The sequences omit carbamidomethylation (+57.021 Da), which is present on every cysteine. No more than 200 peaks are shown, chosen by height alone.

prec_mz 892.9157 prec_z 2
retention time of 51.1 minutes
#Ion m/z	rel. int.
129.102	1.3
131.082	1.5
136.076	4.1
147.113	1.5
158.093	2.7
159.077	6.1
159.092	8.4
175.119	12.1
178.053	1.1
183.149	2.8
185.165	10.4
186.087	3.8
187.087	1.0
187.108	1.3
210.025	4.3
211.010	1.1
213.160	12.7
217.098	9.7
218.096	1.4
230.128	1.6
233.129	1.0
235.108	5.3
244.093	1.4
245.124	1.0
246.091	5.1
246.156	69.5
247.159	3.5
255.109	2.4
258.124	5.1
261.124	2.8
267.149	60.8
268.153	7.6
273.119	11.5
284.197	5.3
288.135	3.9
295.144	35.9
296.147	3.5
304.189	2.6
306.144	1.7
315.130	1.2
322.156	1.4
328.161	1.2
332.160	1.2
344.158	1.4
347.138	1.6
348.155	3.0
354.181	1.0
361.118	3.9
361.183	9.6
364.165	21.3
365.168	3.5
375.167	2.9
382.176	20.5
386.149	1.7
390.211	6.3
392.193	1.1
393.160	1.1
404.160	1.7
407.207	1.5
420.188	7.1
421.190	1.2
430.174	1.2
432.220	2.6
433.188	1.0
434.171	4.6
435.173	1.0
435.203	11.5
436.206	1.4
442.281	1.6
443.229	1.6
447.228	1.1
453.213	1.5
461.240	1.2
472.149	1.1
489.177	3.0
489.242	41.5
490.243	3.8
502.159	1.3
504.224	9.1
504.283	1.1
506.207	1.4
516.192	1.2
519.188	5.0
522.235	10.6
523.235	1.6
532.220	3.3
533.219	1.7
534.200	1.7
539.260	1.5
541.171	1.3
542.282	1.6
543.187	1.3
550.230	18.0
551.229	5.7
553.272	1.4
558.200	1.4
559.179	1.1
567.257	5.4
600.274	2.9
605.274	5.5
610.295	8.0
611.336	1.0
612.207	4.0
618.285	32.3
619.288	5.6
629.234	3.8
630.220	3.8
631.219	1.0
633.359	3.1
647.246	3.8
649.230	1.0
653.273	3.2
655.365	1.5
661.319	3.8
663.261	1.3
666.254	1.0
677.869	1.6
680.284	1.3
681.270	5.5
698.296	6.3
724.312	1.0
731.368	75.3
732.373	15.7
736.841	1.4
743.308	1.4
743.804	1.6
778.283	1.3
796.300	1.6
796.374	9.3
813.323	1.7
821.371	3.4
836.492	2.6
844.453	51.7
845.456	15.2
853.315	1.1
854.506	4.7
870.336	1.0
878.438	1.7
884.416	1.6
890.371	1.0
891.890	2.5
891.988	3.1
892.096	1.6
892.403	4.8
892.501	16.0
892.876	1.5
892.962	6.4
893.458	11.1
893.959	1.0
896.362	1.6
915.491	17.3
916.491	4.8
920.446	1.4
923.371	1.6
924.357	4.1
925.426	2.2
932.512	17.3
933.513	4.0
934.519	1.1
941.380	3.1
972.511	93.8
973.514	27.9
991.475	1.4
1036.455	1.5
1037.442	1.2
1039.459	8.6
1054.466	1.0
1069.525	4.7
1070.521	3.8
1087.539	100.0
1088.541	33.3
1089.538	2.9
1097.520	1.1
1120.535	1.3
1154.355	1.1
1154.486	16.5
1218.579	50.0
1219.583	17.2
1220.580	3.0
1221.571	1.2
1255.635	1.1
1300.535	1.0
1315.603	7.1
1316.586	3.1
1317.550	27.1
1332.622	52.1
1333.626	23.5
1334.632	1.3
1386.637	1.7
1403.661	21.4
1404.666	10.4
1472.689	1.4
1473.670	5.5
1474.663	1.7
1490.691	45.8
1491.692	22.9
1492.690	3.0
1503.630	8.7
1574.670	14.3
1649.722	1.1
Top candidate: FFSANMDGAILEGADAR [very high]
Elemental formula: C77H117N21O26S | Share of listed intensity explained: 75% | Cleavages seen: 15 of 16 | Protein: Sll0274 protein (sll0274, P74392) | Precursor neutral mass: 1783.817 Da
Explained peaks: y11 at 1087.539, y10 at 972.511, y7 at 731.368, y2 at 246.156, a2 at 267.149, y13 at 1332.622, y8 at 844.453, y12 at 1218.579, y15 at 1490.691, y5 at 489.242, b2 at 295.144, y11+i at 1088.541, y6 at 618.285, y10+i at 973.514, y13+i at 1333.626, y15+i at 1491.692, y14 at 1403.661, b3-H2O at 364.165, b3 at 382.176, b5-NH3 at 550.230, y9 at 915.491, y12+i at 1219.583, y7+i at 732.373, y8+i at 845.456, y1 at 175.119, b4-H2O at 435.203, internal SAN at 273.119, y14+i at 1404.666, internal FS-H2O at 217.098, y3 at 361.183, a2+i at 268.153, y13-NH3 at 1315.603, internal FSAN at 420.188, b6 at 698.296, internal SA at 159.077, b5-NH3+i at 551.229, y6+i at 619.288, b6-NH3 at 681.270, y15-NH3 at 1473.670, b5 at 567.257, internal FS at 235.108, internal NM at 246.091, y9+i at 916.491, y11-H2O at 1069.525, b9-NH3 at 924.357, internal NMD at 361.118, internal FSA-H2O at 288.135, y5+i at 490.243, y11-H2O+i at 1070.521, internal AN at 186.087, y2+i at 247.159, b2+i at 296.147, b3-H2O+i at 365.168, b9 at 941.380, y15+2i at 1492.690, y12+2i at 1220.580, y6-H2O at 600.274, y11+2i at 1089.538, y1-NH3 at 158.093, y4 at 432.220, internal SAN-H2O at 255.109, internal FSA at 306.144, y15-NH3+i at 1474.663, y14-NH3 at 1386.637, b7 at 813.323, internal SANM at 404.160, b9-H2O at 923.371, b7-NH3 at 796.300, a5 at 539.260, b4 at 453.213, internal SA-CO at 131.082, b10-H2O at 1036.455, internal NM-CO at 218.096, y15-H2O^2 at 736.841, b4-H2O+i at 436.206, y3-NH3 at 344.158, internal DGA at 244.093, y15-H2O at 1472.689, b6-H2O at 680.284, y13+2i at 1334.632, internal GADA at 315.130, internal FSAN+i at 421.190, b10-NH3 at 1037.442, b8-NH3 at 853.315, a3 at 354.181, b10 at 1054.466
Probable co-eluting peptide: VIAWYDNEWGYSQR, charge 2, m/z 893.91; its peaks: b2 at 213.160, b3 at 284.197, y3 at 390.211, y4 at 553.272, y5 at 610.295, y6 at 796.374, y8 at 1039.459, y9 at 1154.486, y10 at 1317.550, y11 at 1503.630, y12 at 1574.670

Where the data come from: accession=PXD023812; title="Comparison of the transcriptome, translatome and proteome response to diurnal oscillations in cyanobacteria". This one is from Synechocystis sp. PCC 6803 substr. GT-I. Experimental condition: strain: PCC 6803 substrain GT-I; material: cells; medium: BG-11; setting: turbidostat photobioreactor, artificial day-night light regime, 7% CO2. Proteolysis: trypsin. These are HCD spectra acquired on Q Exactive HF.